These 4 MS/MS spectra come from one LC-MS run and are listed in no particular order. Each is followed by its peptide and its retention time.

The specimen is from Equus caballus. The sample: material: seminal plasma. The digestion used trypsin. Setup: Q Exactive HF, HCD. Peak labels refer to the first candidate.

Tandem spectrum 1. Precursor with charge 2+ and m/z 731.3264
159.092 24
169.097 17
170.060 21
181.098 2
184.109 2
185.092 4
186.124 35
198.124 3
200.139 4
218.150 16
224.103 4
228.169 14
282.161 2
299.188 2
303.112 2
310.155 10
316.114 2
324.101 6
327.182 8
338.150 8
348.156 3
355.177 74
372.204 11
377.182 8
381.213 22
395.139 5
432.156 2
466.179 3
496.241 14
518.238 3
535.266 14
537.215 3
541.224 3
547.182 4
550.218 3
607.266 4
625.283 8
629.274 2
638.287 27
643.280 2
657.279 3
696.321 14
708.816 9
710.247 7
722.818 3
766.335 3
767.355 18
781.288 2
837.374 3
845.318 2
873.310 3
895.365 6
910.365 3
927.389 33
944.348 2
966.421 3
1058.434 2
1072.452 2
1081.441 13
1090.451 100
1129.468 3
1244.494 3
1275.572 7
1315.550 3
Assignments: 218.150 is y2 +AK; 381.213 is y3 +Y; 496.241 is y4 +D; 625.283 is y5 +E; 696.321 is y6 +A; 767.355 is y7 +A; 927.389 is y8 +C[Carbamidomethyl]; 1090.451 is y9 +Y; 1275.572 is y10 +K[Carbamidomethyl]; 638.287 is y10++; 372.204 is b2 +WK[Carbamidomethyl]; 535.266 is b3 +Y; 766.335 is b5 +C[Carbamidomethyl]A; 837.374 is b6 +A; 966.421 is b7 +E; 1081.441 is b8 +D; 541.224 is b8++; 1244.494 is b9 +Y; 1315.550 is b10 +A; 200.139 is y2-H2O; 910.365 is y8-NH3; 537.215 is y9-NH3++; 355.177 is b2-NH3; 518.238 is b3-NH3; 722.818 is precursor-NH3++; 303.112 is int C[Carbamidomethyl]AA; 316.114 is int AED; 324.101 is int YC[Carbamidomethyl]; 395.139 is int YC[Carbamidomethyl]A; 432.156 is int C[Carbamidomethyl]AAE; 466.179 is int YC[Carbamidomethyl]AA; 159.092 is imm(W)
Candidates, best first:
* WK[Carbamidomethyl]YC[Carbamidomethyl]AAEDYAK: 90%
Elution time: 23.4 minutes

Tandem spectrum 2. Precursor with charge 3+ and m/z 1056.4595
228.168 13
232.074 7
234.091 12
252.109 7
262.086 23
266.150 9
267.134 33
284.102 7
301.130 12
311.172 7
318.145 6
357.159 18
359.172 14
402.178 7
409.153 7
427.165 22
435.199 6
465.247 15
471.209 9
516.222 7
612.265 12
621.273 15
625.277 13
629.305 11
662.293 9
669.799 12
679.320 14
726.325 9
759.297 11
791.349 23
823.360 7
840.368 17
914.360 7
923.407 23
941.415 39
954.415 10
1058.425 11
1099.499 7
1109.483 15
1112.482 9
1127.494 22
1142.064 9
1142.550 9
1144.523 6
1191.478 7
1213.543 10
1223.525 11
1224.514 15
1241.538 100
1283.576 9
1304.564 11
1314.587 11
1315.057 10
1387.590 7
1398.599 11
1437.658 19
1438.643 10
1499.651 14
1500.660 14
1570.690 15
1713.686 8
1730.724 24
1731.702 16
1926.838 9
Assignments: 267.134 is y2 +TF; 427.165 is y3 +C[Carbamidomethyl]; 791.349 is y6 +HNI; 954.415 is y7 +Y; 1283.576 is y10 +DIT; 1398.599 is y11 +D; 1499.651 is y12 +T; 1570.690 is y13 +A; 1730.724 is y14 +C[Carbamidomethyl]; 1926.838 is y16 +PV; 465.247 is b4; 625.277 is b5 +C[Carbamidomethyl]; 726.325 is b6 +T; 840.368 is b7 +N; 941.415 is b8 +T; 471.209 is b8++; 1127.494 is b9 +W; 1241.538 is b10 +N; 621.273 is b10++; 669.799 is b11++ +P; 1437.658 is b12 +V; 409.153 is y3-H2O; 1713.686 is y14-NH3; 923.407 is b8-H2O; 1109.483 is b9-H2O; 1223.525 is b10-H2O; 1224.514 is b10-NH3; 612.265 is b10-H2O++; 1099.499 is a9; 1213.543 is a10; 232.074 is int C[Carbamidomethyl]A; 234.091 is int C[Carbamidomethyl]T-CO; 252.109 is int HN; 262.086 is int C[Carbamidomethyl]T; 301.130 is int WN; 311.172 is int NPV; 357.159 is int PVC[Carbamidomethyl]; 402.178 is int NTW; 516.222 is int NTWN; 1500.660 is y12 M+1
Candidates, best first:
* DVLHC[Carbamidomethyl]TNTWNPVC[Carbamidomethyl]ATDDITYHNIC[Carbamidomethyl]TF: 99%
Elution time: 43.8 minutes

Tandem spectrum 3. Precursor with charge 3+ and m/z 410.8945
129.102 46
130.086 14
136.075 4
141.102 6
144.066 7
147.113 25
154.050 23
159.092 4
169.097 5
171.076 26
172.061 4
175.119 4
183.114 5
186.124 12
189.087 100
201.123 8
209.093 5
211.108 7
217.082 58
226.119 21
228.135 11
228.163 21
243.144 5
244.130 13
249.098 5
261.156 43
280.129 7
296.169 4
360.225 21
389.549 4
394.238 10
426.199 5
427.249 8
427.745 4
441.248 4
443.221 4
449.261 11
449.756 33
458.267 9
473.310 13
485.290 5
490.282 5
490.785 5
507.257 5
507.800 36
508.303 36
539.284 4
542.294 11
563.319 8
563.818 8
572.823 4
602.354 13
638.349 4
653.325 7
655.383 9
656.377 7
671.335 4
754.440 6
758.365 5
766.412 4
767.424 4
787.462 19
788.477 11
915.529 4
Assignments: 147.113 is y1 +K; 261.156 is y2 +N; 360.225 is y3 +V; 473.310 is y4 +I; 602.354 is y5 +E; 787.462 is y6 +K[Carbamidomethyl]; 394.238 is y6++; 915.529 is y7 +Q; 458.267 is y7++; 507.800 is y8++ +V; 217.082 is b2 +SE; 758.365 is b6; 129.102 is y1-H2O; 130.086 is y1-NH3; 243.144 is y2-H2O; 244.130 is y2-NH3; 449.261 is y7-H2O++; 449.756 is y7-NH3++; 563.319 is y9-H2O++; 426.199 is b4-H2O; 189.087 is a2; 228.135 is int VQ; 542.294 is int EVQK[Carbamidomethyl]; 508.303 is y8++ M+1; 563.818 is y9-H2O++ M+1
Candidates, best first:
* SEVQK[Carbamidomethyl]EIVNK: 90%
Elution time: 12.3 minutes

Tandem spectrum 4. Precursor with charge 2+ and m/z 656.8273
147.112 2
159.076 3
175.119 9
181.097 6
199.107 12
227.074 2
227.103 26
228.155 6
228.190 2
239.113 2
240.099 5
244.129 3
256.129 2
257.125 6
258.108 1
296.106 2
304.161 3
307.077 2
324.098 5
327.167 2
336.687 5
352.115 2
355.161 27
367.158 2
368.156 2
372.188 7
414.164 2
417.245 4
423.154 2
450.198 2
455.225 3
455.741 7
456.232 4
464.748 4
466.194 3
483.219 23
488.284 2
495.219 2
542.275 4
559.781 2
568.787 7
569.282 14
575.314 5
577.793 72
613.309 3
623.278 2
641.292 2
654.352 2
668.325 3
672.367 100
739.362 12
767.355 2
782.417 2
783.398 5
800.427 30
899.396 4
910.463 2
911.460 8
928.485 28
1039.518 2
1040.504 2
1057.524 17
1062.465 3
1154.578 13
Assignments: 175.119 is y1 +R; 304.161 is y2 +E; 417.245 is y3 +L; 488.284 is y4 +A; 575.314 is y5 +S; 672.367 is y6 +P; 336.687 is y6++; 800.427 is y7 +Q; 928.485 is y8 +Q; 464.748 is y8++; 1057.524 is y9 +E; 1154.578 is y10 +P; 577.793 is y10++; 613.309 is y11++ +A; 159.076 is b2 +SA; 256.129 is b3 +P; 641.292 is b6 +EQQ; 654.352 is y6-H2O; 782.417 is y7-H2O; 783.398 is y7-NH3; 911.460 is y8-NH3; 455.741 is y8-H2O++; 456.232 is y8-NH3++; 1039.518 is y9-H2O; 1040.504 is y9-NH3; 568.787 is y10-H2O++; 569.282 is y10-NH3++; 367.158 is b4-H2O; 495.219 is b5-H2O; 623.278 is b6-H2O; 199.107 is int PE-CO; 227.103 is int PE; 240.099 is int EQ-H2O; 257.125 is int QQ; 258.108 is int EQ; 355.161 is int PEQ; 483.219 is int PEQQ
Candidates, best first:
* SAPEQQPSALER: 99%
Elution time: 17.9 minutes